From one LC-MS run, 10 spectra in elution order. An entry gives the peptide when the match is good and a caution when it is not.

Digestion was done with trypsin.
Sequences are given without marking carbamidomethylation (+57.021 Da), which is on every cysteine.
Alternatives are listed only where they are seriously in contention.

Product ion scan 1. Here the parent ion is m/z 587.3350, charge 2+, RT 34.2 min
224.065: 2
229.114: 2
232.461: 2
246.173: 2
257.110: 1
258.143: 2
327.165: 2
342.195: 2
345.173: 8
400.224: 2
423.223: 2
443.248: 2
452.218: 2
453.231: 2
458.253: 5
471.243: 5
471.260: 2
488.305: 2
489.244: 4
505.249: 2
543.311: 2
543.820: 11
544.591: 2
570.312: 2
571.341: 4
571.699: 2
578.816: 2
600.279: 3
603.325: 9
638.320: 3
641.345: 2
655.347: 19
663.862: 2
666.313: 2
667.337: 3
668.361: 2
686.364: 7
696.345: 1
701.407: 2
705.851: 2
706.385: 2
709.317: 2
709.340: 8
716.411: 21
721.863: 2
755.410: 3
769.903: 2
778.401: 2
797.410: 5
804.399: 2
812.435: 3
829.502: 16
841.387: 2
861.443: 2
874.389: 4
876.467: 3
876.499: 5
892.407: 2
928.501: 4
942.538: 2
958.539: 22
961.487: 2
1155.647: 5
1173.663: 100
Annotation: y_4+ = 488.305 | y_5+ +D = 603.325 | y_6+ +L = 716.411 | y_7+ +I = 829.502 | y_8+ +E = 958.539 | y_9++ +K = 543.820 | b_3+ +SKE = 345.173 | b_4+ +I = 458.253 | b_5+ +L = 571.341 | b_6+ +D = 686.364 | b_8+ +EL = 928.501 | y_8-NH3++ = 471.260 | b_3-H2O+ = 327.165 | b_6-H2O+ = 668.361 | b_7-H2O+ = 797.410 | precursor-NH3++ = 578.816 | precursor+ = 1173.663 | int. EILD = 471.243
Proposed peptide: SKEILDELVK (confidence 0.99)
Molecular formula: C52H92N12O18; Precursor error: -8.3 ppm; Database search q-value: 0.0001; Observed mass: 1172.655 Da

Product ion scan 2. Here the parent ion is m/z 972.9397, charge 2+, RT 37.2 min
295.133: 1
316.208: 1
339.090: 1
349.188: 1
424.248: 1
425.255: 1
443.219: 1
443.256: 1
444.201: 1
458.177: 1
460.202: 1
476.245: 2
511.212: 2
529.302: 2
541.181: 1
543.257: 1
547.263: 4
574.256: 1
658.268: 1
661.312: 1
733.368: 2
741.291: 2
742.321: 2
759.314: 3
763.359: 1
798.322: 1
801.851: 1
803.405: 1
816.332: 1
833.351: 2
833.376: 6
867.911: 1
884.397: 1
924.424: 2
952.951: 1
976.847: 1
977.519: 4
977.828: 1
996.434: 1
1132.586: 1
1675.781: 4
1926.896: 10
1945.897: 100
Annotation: y_5+ = 547.263 | y_6+ +N = 661.312 | y_8+ +GD = 833.376 | y_9+ +Y = 996.434 | y_15++ = 801.851 | b_6+ = 529.302 | y_7-NH3+ = 759.314 | y_8-NH3+ = 816.332 | b_5-H2O+ = 424.248
Proposed peptide: VGSVVSSDAFYGDNPESSK (confidence 0.90)
Molecular formula: C83H125N21O33; Precursor error: -5.1 ppm; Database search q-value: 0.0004; Observed mass: 1943.865 Da

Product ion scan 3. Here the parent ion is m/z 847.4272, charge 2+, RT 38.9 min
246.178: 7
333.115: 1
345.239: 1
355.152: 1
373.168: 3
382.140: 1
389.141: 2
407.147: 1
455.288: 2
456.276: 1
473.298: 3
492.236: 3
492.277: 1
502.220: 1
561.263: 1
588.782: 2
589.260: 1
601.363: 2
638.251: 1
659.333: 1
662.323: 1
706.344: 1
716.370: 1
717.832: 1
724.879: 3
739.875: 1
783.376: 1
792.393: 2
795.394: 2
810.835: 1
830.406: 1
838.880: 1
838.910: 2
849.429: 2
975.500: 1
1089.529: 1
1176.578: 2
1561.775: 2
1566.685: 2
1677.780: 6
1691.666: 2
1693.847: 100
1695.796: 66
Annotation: y_5+ = 601.363 | y_13++ = 783.376 | b_4+ = 492.277 | b_6+ +WN = 792.393 | b_7+ +G = 849.429 | b_13+ = 1561.775 | y_12-H2O++ = 717.832 | b_11-NH3++ = 659.333 | precursor-NH3++ = 838.910 | precursor+ = 1693.847
Proposed peptide: KLYSWNGEDKLINN (confidence 0.90)
Molecular formula: C76H116N20O24; Precursor error: -4.3 ppm; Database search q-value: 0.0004; Observed mass: 1692.840 Da

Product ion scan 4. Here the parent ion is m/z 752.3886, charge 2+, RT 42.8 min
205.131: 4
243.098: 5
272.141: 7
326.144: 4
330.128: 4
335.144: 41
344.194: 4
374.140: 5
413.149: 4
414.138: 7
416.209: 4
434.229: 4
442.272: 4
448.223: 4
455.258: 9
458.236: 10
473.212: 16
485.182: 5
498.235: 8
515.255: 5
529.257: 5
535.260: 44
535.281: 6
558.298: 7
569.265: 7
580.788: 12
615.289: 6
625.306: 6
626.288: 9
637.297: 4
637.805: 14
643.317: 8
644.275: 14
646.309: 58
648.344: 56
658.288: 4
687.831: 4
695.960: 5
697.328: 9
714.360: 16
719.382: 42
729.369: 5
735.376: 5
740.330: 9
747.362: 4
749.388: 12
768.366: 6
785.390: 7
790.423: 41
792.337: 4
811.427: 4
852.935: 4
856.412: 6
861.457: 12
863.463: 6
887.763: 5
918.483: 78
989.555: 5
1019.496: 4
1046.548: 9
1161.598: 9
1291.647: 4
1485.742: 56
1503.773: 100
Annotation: y_2+ +CR = 335.144 | y_3+ +I = 448.223 | y_4+ +S = 535.260 | y_5+ +I = 648.344 | y_6+ +A = 719.382 | y_7+ +A = 790.423 | y_8+ +A = 861.457 | y_9+ +G = 918.483 | y_11+ +GA = 1046.548 | y_12++ +N = 580.788 | y_13+ +M = 1291.647 | y_13++ = 646.309 | b_3+ +IVM = 344.194 | b_4+ +N = 458.236 | b_5+ +G = 515.255 | b_7+ +AG = 643.317 | b_8+ +A = 714.360 | b_9+ +A = 785.390 | b_10+ +A = 856.412 | y_13-H2O++ = 637.297 | y_13-NH3++ = 637.805 | b_5-NH3+ = 498.235 | b_6-NH3+ = 569.265 | b_7-H2O+ = 625.306 | b_7-NH3+ = 626.288 | b_8-NH3+ = 697.328 | b_9-NH3+ = 768.366 | precursor+ = 1503.773
Proposed peptide: IVMNGAGAAAISICR (confidence 0.99)
Molecular formula: C62H110N20O19S2; Precursor error: -4.7 ppm; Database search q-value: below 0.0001; Observed mass: 1502.763 Da

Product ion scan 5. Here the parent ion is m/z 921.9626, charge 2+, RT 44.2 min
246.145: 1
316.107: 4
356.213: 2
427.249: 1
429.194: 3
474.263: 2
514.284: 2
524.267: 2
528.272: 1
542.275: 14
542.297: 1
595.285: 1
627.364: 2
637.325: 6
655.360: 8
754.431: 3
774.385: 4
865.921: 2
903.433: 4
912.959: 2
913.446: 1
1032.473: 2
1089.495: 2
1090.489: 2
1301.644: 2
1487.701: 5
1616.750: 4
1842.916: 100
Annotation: y_4+ = 474.263 | y_5+ +Y = 637.325 | y_6+ +H = 774.385 | y_7+ +E = 903.433 | y_8+ +E = 1032.473 | y_9+ +G = 1089.495 | y_11+ +IV = 1301.644 | y_13+ +AD = 1487.701 | y_14+ +E = 1616.750 | b_3+ +ILE = 356.213 | b_4+ +A = 427.249 | b_5+ +D = 542.275 | b_6+ +I = 655.360 | b_7+ +V = 754.431 | b_5-H2O+ = 524.267 | a_5+ = 514.284 | a_6+ = 627.364 | precursor-H2O++ = 912.959 | precursor-NH3++ = 913.446 | precursor+ = 1842.916 | int. LEAD = 429.194
Proposed peptide: ILEADIVGEEHYEVAR (confidence 0.99)
Molecular formula: C81H127N21O28; Precursor error: -2.9 ppm; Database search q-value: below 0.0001; Observed mass: 1841.911 Da

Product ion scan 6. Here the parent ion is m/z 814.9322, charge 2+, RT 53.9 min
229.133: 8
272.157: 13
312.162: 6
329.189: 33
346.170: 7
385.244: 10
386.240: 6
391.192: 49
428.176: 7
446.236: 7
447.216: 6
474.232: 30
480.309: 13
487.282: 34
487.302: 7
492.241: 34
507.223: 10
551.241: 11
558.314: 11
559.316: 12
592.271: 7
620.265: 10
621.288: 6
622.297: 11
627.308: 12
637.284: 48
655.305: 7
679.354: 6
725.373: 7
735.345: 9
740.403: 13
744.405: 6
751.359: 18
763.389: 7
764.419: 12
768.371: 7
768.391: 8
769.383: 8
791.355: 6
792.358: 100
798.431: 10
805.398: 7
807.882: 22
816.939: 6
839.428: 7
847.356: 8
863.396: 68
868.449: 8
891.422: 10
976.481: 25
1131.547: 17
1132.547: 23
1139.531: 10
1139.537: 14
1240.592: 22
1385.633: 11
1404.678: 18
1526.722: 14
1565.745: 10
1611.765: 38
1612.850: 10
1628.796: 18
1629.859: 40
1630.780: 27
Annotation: y_5+ = 487.282 | y_6+ +A = 558.314 | y_7+ +W = 744.405 | y_11+ = 1131.547 | y_13++ +LI = 679.354 | y_15++ +IG = 764.419 | b_3+ +TIG = 272.157 | b_4+ +L = 385.244 | b_8+ = 798.431 | b_5-H2O+ = 480.309 | b_9-NH3+ = 868.449 | y_11+ 13C = 1132.547
Proposed peptide: TIGLIENGSWAPTAAK (confidence 0.90)
Molecular formula: C73H117N19O23; Precursor error: -4.4 ppm; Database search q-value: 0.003; Observed mass: 1627.850 Da

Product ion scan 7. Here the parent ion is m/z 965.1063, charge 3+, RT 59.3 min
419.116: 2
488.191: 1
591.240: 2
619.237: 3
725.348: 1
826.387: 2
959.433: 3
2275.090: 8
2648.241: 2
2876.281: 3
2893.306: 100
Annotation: y_7+ = 725.348 | y_8+ +T = 826.387 | y_22+ = 2275.090 | b_4+ = 419.116 | b_6+ +SL = 619.237 | a_6+ = 591.240 | precursor-NH3+++ = 959.433 | precursor+ = 2893.306
Proposed peptide: MDGDSLPVSAFADKADGQYVTGASAYEK (confidence 0.60)
Observed mass: 2892.297 Da

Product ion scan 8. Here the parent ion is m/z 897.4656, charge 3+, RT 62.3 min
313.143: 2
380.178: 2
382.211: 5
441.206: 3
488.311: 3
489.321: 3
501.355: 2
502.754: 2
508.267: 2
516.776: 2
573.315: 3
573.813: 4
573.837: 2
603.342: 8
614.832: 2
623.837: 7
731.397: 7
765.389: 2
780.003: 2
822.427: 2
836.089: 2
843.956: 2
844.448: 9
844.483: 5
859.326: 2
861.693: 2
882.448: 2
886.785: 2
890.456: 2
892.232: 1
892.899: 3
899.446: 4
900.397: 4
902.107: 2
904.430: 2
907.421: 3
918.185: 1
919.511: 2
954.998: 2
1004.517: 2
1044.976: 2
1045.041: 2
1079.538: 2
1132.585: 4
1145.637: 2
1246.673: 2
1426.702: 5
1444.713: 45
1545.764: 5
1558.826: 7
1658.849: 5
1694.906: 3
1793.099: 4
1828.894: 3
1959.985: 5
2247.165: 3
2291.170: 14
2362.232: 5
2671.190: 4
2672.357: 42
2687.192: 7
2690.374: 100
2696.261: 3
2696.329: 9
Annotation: y_4+ = 488.311 | y_5+ +D = 603.342 | y_6+ +Q = 731.397 | y_7+ +L = 844.483 | y_8+ +C = 1004.517 | y_8++ = 502.754 | y_9+ +Q = 1132.585 | y_12+ +PSQ = 1444.713 | y_13+ +T = 1545.764 | y_14+ +L = 1658.849 | y_20+ = 2291.170 | y_21+ +A = 2362.232 | b_10++ = 516.776 | b_11+ +L = 1145.637 | b_11++ = 573.315 | b_12+ +T = 1246.673 | b_12++ = 623.837 | b_15+ +PSQ = 1558.826 | b_16++ +Q = 843.956 | b_18+ +CL = 1959.985 | y_12-H2O+ = 1426.702 | b_4-H2O+ = 382.211 | b_10-NH3++ = 508.267 | b_12-H2O++ = 614.832 | b_17-H2O+ = 1828.894 | precursor+ = 2690.374 | int. PSQQ = 441.206
Proposed peptide: LNTAPDGHLILTPSQQCLQDSLIR (confidence 0.90)
Molecular formula: C115H192N34O38S; Precursor error: -4.0 ppm; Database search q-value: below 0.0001; Observed mass: 2689.375 Da

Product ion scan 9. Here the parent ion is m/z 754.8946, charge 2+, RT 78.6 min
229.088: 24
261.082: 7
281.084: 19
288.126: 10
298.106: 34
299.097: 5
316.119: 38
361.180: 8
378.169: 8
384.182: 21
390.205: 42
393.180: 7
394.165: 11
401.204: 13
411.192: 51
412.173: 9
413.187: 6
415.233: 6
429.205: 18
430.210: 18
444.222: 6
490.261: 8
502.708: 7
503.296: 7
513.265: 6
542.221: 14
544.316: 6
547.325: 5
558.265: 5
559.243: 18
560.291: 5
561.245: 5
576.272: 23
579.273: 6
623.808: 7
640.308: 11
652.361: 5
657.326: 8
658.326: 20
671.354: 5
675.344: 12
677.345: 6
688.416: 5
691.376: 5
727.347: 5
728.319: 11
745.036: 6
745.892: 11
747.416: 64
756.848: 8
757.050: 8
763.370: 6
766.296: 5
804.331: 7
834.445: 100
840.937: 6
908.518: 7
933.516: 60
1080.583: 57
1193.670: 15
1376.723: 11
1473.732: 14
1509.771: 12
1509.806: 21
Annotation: y_4+ = 503.296 | y_6+ +PF = 747.416 | y_7+ +S = 834.445 | y_8+ +V = 933.516 | y_9+ +F = 1080.583 | y_10+ +L = 1193.670 | b_4+ = 429.205 | b_5+ +F = 576.272 | b_6+ +V = 675.344 | y_12-H2O+ = 1376.723 | b_3-NH3+ = 299.097 | b_5-H2O+ = 558.265 | b_5-NH3+ = 559.243 | a_3+ = 288.126 | precursor-H2O++ = 745.892 | int. PFIG = 415.233
Proposed peptide: NNSLFVSPFIGWK (confidence 0.99)
Molecular formula: C73H105N17O18; Precursor error: -5.1 ppm; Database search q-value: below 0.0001; Observed mass: 1507.775 Da

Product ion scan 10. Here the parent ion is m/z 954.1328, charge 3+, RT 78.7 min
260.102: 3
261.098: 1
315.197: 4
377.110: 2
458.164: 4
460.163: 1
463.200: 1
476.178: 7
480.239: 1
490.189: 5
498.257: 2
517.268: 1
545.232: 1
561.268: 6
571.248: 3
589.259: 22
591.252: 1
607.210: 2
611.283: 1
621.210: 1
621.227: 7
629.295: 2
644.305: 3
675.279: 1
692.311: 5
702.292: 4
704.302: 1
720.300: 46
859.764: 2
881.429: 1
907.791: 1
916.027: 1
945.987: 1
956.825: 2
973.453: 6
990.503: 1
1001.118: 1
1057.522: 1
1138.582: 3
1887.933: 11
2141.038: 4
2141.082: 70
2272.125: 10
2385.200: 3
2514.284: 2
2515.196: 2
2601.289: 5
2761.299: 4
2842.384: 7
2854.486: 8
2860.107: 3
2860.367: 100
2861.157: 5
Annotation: y_3+ +PAK = 315.197 | y_8++ = 480.239 | y_17+ = 1887.933 | y_20+ +PGV = 2141.082 | y_21+ +M = 2272.125 | y_22+ +L = 2385.200 | y_23+ +E = 2514.284 | y_24+ +S = 2601.289 | y_25+ +C = 2761.299 | b_2+ +VC = 260.102 | b_4+ +SE = 476.178 | b_5+ +L = 589.259 | b_6+ +M = 720.300 | b_9+ +PGV = 973.453 | b_4-H2O+ = 458.164 | b_5-H2O+ = 571.248 | b_6-H2O+ = 702.292 | a_5+ = 561.268 | a_6+ = 692.311 | precursor+ = 2860.367 | int. CSE = 377.110
Proposed peptide: VCSELMPGVPQVAVFDTAFHQTMPAK (confidence 0.90)
Molecular formula: C127H198N32O37S3; Precursor error: +0.3 ppm; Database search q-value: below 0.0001; Observed mass: 2859.377 Da